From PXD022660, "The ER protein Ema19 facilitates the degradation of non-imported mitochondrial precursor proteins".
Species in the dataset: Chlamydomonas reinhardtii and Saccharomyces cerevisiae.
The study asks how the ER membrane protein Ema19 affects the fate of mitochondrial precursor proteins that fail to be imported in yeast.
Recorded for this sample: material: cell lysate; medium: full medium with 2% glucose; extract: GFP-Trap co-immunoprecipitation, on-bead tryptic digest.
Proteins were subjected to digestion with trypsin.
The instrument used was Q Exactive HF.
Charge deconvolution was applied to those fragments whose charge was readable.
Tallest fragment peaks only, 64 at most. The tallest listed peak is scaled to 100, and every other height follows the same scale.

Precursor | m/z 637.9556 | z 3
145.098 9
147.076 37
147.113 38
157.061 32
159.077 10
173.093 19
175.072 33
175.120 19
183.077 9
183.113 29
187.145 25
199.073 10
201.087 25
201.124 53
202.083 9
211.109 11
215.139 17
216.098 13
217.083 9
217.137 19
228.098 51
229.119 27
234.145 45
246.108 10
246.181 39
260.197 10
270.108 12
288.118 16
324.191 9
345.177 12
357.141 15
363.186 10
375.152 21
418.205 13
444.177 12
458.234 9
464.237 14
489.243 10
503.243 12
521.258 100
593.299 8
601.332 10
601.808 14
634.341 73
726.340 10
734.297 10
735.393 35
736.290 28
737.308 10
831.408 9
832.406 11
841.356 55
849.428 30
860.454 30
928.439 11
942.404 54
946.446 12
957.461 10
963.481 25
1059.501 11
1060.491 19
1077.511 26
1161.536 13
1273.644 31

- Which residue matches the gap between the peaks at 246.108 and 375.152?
  The gap is 129.044, which matches glutamate (E), residue mass 129.043.

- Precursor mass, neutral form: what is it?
  1910.845 Da, where the mass equals 3 times (m/z − 1.00728).

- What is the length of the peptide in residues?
  Residue count: 19.

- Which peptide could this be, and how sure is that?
  SSAESSNATNNNTLGTESK
P(correct): 99%

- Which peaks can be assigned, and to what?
  m/z 147.113: y_1+
m/z 234.145: y_2+
m/z 363.186: y_3+
m/z 464.237: y_4+
m/z 521.258: y_5+
m/z 634.341: y_6+
m/z 735.393: y_7+
m/z 849.428: y_8+
m/z 963.481: y_9+
m/z 1077.511: y_10+
m/z 175.072: b_2+
m/z 246.108: b_3+
m/z 375.152: b_4+
m/z 734.297: b_8+
m/z 345.177: y_3-H2O+
m/z 173.093: y_3-H2O++
m/z 503.243: y_5-H2O+
m/z 832.406: y_8-NH3+
m/z 946.446: y_9-NH3+
m/z 1059.501: y_10-H2O+
m/z 1060.491: y_10-NH3+
m/z 1161.536: y_11-NH3+
m/z 157.061: b_2-H2O+
m/z 228.098: b_3-H2O+
m/z 357.141: b_4-H2O+
m/z 444.177: b_5-H2O+
m/z 147.076: a_2+
m/z 159.077: internal-SA
m/z 183.077: internal-AE-H2O
m/z 187.145: internal-TL-CO
m/z 199.073: internal-ES-H2O
m/z 201.087: internal-AE
m/z 202.083: internal-SN
m/z 215.139: internal-TL
m/z 216.098: internal-TN
m/z 217.083: internal-ES
m/z 270.108: internal-SAE-H2O
m/z 288.118: internal-SAE